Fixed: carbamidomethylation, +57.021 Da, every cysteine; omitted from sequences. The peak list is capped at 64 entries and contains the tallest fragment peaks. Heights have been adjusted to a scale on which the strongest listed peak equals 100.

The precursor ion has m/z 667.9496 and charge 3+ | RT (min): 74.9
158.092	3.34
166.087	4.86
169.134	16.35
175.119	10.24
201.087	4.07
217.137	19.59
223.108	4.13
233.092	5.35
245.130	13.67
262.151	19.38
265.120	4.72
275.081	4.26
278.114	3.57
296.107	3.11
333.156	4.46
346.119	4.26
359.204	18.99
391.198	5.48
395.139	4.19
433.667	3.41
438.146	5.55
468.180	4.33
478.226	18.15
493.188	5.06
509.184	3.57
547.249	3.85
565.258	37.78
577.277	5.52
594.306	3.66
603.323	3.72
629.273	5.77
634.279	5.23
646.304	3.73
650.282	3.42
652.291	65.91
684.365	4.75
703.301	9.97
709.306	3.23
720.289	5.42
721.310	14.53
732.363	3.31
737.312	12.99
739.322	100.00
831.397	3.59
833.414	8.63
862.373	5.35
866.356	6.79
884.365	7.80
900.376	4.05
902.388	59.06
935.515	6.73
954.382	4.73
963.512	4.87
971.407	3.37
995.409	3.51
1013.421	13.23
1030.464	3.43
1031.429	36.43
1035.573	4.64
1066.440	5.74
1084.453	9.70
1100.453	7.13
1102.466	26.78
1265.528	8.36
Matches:
  LMFANCYAEYSSSSESR (prob. 0.99)
PTMs: only the fixed ones
Error: +1.3 ppm
Matched intensity: 76%
Bonds covered: 13 of 16
Precursor neutral mass: 2000.827 Da
Order taken from the database: L1-M2, F3-N5
Peak assignments:
158.092,y1-NH3
175.119,y1
201.087,internal AE
217.137,a2
245.130,b2
262.151,y2
275.081,internal NC
333.156,internal FAN
346.119,internal ANC
391.198,y3
395.139,internal CYA
438.146,internal NCY
478.226,y4
493.188,internal FANC
509.184,internal ANCY
547.249,y5-H2O
565.258,y5
577.277,b5
634.279,y6-H2O
652.291,y6
720.289,b6-NH3
721.310,y7-H2O
737.312,b6
739.322,y7
900.376,b7
902.388,y8
954.382,b8-NH3
971.407,b8
1013.421,y9-H2O
1031.429,y9
1084.453,y10-H2O
1100.453,b9
1102.466,y10
1265.528,y11

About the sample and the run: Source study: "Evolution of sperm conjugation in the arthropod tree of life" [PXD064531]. Sample conditions: organism: Cuerna striata; material: spermatostyles (pooled from several males); extract: SDS-PAGE gel slice, in-gel tryptic digest; fraction: gel slice 3. For digestion, trypsin was used. The instrument in this experiment was Orbitrap Fusion Lumos.